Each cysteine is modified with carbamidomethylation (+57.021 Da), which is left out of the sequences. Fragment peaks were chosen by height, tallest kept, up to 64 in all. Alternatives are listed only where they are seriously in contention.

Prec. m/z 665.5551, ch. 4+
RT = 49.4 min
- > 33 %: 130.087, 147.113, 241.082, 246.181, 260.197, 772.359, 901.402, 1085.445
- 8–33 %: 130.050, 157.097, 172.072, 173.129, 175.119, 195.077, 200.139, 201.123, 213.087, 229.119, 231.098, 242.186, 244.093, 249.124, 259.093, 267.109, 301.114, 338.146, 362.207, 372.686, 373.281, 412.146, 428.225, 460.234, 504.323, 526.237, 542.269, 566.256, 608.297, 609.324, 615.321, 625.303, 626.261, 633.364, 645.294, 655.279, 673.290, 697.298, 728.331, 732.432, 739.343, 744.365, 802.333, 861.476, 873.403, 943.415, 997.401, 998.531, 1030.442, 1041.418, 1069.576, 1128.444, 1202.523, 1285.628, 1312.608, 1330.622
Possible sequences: {"VGDRNTEEEEGNEMAHEVEMIIK": 0.99}
Mods: none; Share of listed intensity explained: 58%; From protein: Coagulation factor X (F10, F6TDH5); Location: 289-311; Precursor neutral mass: 2658.191 Da; Stretches of unproven order: V1-G2, D3-R4, T6-E7, E10-M14
Peak labels: 147.113: y1+, 260.197: y2+, 373.281: y3+, 504.323: y4+, 633.364: y5+, 732.432: y6+, 861.476: y7+, 998.531: y8+, 1069.576: y9+, 157.097: b2+, 428.225: b4+, 542.269: b5+, 772.359: b7+, 901.402: b8+, 1030.442: b9+, 130.087: y1-NH3+, 242.186: y2-H2O+, 625.303: b6-H2O+, 744.365: a7+, 873.403: a8+, 172.072: int. GN, 201.123: int. EV-CO, 213.087: int. TE-H2O, 229.119: int. EV, 231.098: int. TE, 241.082: int. EE-H2O, 244.093: int. NE, 259.093: int. EE, 267.109: int. HE, 301.114: int. EGN, 338.146: int. AHE

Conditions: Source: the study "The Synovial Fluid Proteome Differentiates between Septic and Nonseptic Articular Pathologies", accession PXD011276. The sample under study is from Equus caballus. The protease here was trypsin. Mass spectrometer: Q Exactive.